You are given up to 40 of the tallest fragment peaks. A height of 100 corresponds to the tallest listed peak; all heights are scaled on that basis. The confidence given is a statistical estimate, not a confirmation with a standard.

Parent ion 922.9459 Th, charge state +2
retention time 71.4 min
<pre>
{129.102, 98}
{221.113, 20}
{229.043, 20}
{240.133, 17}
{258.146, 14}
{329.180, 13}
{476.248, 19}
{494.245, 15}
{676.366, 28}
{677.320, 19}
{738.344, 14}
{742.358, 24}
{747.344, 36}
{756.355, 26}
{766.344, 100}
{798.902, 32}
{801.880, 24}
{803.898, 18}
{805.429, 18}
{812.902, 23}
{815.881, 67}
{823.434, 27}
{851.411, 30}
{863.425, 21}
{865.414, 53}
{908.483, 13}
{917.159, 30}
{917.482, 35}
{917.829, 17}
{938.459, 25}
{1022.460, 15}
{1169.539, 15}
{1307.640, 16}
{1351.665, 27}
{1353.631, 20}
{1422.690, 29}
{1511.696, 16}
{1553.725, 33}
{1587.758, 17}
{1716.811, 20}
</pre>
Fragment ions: 221.113 is y2 +TT; 1022.460 is y10; 1169.539 is y11 +F; 1587.758 is y15; 1716.811 is y16 +E; 258.146 is b2 +KE; 329.180 is b3 +A; 476.248 is b4 +F; 676.366 is b6 +SL; 823.434 is b7 +F; 938.459 is b8 +D; 1353.631 is b12; 677.320 is b12^2; 1511.696 is b14 +GT; 756.355 is b14^2; 812.902 is b15^2 +I; 863.425 is b16^2 +T; 1351.665 is y13-18; 240.133 is b2-18; 805.429 is b7-18; 747.344 is b14-18^2; 803.898 is b15-18^2
Putative peptide: KEAFSLFDKDGDGTITT (prob. 99%)
Modifications: none; Elemental formula: C81H125N19O30; Monoisotopic mass: 1843.8840 Da; Explained intensity: 41%; Bonds covered: 11 of 16; From protein: Calmodulin-1 (CALM1, P0DP23); Location: 14-30; Taxon: Homo sapiens; Observed mass: 1843.877 Da; Order not fixed by the main ion series: S5-L6, K9-D12, G13-T14

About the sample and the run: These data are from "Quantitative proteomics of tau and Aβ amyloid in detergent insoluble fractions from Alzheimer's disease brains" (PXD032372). Species: Homo sapiens. Sample details: material: frontal cortex; clinical group: Alzheimer's disease. Cleaved with Lys-N. Setup: Orbitrap Eclipse, HCD.